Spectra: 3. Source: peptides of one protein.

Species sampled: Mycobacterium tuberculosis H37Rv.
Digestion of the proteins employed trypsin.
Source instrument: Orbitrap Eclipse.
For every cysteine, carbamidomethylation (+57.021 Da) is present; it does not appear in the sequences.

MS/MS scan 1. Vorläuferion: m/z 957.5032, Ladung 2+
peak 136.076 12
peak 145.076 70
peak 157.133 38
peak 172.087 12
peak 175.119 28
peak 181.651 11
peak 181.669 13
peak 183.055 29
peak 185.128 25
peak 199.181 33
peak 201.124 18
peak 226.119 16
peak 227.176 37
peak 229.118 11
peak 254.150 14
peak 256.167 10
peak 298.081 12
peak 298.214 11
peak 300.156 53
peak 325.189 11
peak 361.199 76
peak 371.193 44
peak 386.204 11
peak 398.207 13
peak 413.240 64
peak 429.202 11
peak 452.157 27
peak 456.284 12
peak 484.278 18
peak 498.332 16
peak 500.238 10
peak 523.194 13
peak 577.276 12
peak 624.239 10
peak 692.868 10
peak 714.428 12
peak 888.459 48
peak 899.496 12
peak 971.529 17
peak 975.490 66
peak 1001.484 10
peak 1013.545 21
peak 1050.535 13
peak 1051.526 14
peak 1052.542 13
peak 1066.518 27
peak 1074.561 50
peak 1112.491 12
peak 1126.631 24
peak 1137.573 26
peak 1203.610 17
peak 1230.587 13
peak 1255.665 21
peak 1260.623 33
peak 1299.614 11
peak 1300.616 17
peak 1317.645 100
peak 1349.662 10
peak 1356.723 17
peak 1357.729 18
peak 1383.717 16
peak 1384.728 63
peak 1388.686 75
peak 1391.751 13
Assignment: LLADIAGGEVSPTLTDWR
Reliability: 0.99
Peak labels: 157.133 is internal-LA-CO, 175.119 is y1+, 185.128 is internal-LA, 199.181 is a2+, 201.124 is internal-DI-CO, 227.176 is b2+, 229.118 is internal-DI, 298.214 is b3+, 300.156 is internal-LAD, 361.199 is y2+, 371.193 is internal-ADIA, 413.240 is b4+, 577.276 is y4+, 888.459 is y7+, 975.490 is y8+, 1074.561 is y9+, 1203.610 is y10+, 1260.623 is y11+, 1300.616 is y12-NH3+, 1317.645 is y12+, 1388.686 is y13+

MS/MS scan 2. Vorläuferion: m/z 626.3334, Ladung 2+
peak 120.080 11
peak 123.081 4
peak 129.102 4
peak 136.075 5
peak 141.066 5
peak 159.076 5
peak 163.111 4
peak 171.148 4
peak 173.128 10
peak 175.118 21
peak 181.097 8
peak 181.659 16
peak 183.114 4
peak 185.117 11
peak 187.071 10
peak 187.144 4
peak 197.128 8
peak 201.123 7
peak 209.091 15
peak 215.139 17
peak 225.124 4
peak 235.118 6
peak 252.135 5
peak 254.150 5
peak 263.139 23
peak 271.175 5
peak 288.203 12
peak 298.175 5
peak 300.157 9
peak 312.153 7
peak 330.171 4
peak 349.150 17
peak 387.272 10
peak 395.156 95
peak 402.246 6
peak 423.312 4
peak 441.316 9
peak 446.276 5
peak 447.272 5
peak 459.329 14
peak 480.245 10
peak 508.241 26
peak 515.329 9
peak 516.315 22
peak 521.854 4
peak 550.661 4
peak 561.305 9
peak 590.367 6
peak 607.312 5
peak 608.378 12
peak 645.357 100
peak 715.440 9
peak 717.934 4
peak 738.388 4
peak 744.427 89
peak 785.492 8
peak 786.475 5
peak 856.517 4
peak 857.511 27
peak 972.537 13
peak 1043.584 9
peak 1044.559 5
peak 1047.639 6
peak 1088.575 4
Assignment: [-17.0265]-QPADLVEEVLR
Reliability: 0.99
Peak labels: 159.076 is internal-AD-CO, 175.118 is y1+, 181.097 is a2+, 187.071 is internal-AD, 209.091 is b2+, 252.135 is a3+, 271.175 is y2-NH3+, 288.203 is y2+, 300.157 is internal-ADL, 387.272 is y3+, 395.156 is b4+, 480.245 is a5+, 508.241 is b5+, 516.315 is y4+, 607.312 is b6+, 645.357 is y5+, 744.427 is y6+, 857.511 is y7+, 972.537 is y8+, 1043.584 is y9+

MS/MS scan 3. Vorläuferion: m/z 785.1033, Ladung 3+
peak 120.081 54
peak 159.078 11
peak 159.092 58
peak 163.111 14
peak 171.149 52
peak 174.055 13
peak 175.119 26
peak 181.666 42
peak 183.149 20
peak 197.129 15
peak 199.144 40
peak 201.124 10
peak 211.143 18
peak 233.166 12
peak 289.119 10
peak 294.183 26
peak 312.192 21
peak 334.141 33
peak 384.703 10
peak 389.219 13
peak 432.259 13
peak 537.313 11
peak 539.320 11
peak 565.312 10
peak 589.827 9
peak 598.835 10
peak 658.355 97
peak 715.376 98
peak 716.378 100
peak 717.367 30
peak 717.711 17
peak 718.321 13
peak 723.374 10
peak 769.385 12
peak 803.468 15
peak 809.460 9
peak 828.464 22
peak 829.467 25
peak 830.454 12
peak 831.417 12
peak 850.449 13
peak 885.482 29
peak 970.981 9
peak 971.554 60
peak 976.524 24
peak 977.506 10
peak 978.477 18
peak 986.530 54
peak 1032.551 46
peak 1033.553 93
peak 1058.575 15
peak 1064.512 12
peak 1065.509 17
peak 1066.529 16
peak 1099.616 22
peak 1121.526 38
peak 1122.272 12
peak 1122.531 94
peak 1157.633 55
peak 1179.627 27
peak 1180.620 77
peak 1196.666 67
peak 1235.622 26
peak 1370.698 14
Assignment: VPPLPIEGPAWPLTVQPETGVR
Reliability: 0.99
Peak labels: 159.092 is immonium W, 175.119 is y1+, 197.129 is b2+, 294.183 is b3+, 312.192 is internal-PLT, 384.703 is y7-H2O++, 432.259 is y4+, 539.320 is internal-PLTVQ, 565.312 is internal-PAWPL, 589.827 is y11-H2O++, 598.835 is y11++, 658.355 is y6+, 769.385 is y7-NH3+, 803.468 is b8+, 885.482 is y8+, 971.554 is b10+, 986.530 is y9+, 1099.616 is y10+, 1157.633 is b11+, 1179.627 is y11-NH3+, 1196.666 is y11+

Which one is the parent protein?
Phenylalanine--tRNA ligase beta subunit (pheT, P9WFU1).

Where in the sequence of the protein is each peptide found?
VPPLPIEGPAWPLTVQPETGVR (203-224), LLADIAGGEVSPTLTDWR (389-406), QPADLVEEVLR (470-480).

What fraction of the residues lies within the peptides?
Of the 831 residues in the protein, the peptides cover 51, or 6%.